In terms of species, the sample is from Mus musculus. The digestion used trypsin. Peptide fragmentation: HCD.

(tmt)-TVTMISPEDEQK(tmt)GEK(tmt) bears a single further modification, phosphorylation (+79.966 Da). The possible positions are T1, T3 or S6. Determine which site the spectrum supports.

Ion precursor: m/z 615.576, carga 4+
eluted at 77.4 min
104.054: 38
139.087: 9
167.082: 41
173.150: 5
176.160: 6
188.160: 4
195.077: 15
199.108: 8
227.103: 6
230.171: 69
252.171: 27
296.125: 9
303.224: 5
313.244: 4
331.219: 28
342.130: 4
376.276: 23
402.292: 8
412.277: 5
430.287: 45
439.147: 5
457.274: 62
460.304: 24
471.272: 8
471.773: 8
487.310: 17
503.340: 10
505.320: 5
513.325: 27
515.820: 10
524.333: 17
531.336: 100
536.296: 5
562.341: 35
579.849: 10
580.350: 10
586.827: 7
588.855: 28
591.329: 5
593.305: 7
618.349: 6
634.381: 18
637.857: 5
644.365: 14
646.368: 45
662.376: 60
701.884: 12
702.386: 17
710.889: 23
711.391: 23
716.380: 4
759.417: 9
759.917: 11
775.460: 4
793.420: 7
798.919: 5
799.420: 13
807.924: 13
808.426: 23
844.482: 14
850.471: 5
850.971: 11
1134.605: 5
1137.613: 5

S6 accounts for b3 at 531.336, b4 at 662.376 and b5 at 775.460, which T3 cannot do. Evidence: b2 at 430.287, b3 at 531.336 and b4 at 662.376. Fits S6. Does not fit T1. Answer: S6 ((tmt)-TVTMIS(ph)PEDEQK(tmt)GEK(tmt)).

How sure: 99%
Fragment assignments: 531.336 [b3], 230.171 [tag ion], 662.376 [b4], 646.368 [y7++], 430.287 [b2], 104.054 [imm M], 562.341 [y3], 331.219 [b1], 588.855 [y6++], 513.325 [b3-H2O], 460.304 [y4++], 711.391 [y8++ isotope], 376.276 [y1], 710.889 [y8++], 634.381 [a4], 702.386 [y8-H2O++ isotope], 487.310 [y2-H2O], 524.333 [y5++], 844.482 [b6-H3PO4], 644.365 [b4-H2O], 701.884 [y8-H2O++], 759.917 [y9++ isotope], 580.350 [y6-H2O++ isotope], 579.849 [y6-H2O++], 515.820 [y5-NH3++], 503.340 [a3], 759.417 [y9++], 402.292 [a2], 199.108 [int PE-CO], 227.103 [int PE], 850.471 [y11-H3PO4++], 412.277 [b2-H2O], 637.857 [y7-NH3++], 303.224 [a1], 505.320 [y2], 342.130 [int PED], 775.460 [b5]